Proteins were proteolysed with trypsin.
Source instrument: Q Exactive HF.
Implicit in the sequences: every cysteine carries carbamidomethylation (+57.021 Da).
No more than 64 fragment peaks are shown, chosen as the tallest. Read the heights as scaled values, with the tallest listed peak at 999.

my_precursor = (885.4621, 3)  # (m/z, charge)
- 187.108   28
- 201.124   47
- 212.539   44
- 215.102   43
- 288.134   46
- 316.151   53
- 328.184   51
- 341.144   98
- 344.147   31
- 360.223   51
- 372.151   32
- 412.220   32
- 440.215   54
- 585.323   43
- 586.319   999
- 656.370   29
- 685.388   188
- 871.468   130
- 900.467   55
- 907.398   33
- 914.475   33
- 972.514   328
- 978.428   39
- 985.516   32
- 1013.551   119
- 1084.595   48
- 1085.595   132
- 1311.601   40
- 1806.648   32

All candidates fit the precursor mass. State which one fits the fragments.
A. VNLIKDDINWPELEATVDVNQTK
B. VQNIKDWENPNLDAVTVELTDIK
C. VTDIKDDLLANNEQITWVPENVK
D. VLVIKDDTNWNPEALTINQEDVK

Option C. Count of matched b and y ions: 0 for A, 0 for B, 11 for C and 0 for D.

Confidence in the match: 0.99
Annotation:
- b2, 201.124
- internal TW, 288.134
- b3, 316.151
- internal PEN, 341.144
- internal DDL, 344.147
- y3, 360.223
- internal NEQ, 372.151
- internal VPEN, 440.215
- y5, 586.319
- y6, 685.388
- y7, 871.468
- b8, 900.467
- y8, 972.514
- b9, 1013.551
- b10, 1084.595
- y9, 1085.595